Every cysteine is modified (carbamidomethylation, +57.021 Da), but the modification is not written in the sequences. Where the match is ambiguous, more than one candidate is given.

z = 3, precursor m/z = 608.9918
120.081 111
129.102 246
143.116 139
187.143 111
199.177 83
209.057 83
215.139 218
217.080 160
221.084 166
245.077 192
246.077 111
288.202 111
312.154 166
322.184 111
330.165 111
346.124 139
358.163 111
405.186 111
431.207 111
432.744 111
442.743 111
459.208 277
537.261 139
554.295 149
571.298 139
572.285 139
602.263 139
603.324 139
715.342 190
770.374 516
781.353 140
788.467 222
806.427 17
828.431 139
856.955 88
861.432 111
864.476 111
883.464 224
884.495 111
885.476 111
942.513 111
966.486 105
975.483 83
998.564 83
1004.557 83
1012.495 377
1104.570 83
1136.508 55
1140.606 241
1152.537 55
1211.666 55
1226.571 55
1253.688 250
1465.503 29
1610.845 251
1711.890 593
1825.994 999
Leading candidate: LTDEIIKEISEHEIR, 99%
Mass error: -5.1 ppm
Bonds covered: 11 of 14
Interpreted peaks:
187.143: a2
215.139: b2
217.080: TD internal
245.077: DE internal
288.202: y2
312.154: b3-18
330.165: b3
346.124: TDE internal
358.163: DEI internal
459.208: b4
554.295: y4
571.298: y14^3+
572.285: b5
603.324: precursor-17^3+
770.374: y6
883.464: y7
942.513: b8
1012.495: y8
1140.606: y9
1253.688: y10
1610.845: y13
1711.890: y14

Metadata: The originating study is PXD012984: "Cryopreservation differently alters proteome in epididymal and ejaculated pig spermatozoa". This sample is of Sus scrofa domesticus origin. Sperm pellets extracted in urea/thiourea/CHAPS buffer, cleaned by 1D SDS-PAGE, in-gel trypsin digestion; nanoLC C18 180 min gradient on TripleTOF 5600, data-dependent acquisition for the spectral library and SWATH for quantification. Experimental condition: material: spermatozoa. The digest was prepared with trypsin. The measurements were made on TripleTOF 5600.